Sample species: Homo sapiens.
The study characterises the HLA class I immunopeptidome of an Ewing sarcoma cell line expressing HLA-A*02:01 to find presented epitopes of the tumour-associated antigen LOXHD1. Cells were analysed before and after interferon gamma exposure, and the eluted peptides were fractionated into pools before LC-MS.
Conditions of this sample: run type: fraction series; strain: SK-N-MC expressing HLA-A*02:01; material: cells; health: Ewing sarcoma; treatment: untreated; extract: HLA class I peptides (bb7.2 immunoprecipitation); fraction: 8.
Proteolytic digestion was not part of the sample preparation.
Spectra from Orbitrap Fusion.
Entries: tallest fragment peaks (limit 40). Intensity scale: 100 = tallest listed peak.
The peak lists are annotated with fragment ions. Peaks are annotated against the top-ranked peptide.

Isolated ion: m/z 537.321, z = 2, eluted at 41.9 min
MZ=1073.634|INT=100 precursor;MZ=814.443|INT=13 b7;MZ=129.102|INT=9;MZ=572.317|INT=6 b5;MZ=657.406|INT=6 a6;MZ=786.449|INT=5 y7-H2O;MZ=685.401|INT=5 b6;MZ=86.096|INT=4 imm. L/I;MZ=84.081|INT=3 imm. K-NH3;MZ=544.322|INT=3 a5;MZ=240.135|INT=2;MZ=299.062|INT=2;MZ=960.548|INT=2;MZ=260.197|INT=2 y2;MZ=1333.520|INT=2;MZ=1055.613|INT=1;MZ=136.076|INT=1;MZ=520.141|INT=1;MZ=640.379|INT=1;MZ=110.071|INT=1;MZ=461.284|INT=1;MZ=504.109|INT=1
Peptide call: RLSSQIEKL
Assignment confidence: 90%
Mods: none
Matched intensity: 84%
From protein: Nucleoprotein TPR (TPR, P12270)
Residues: 836-844
Organism: Homo sapiens
Precursor neutral mass: 1072.627 Da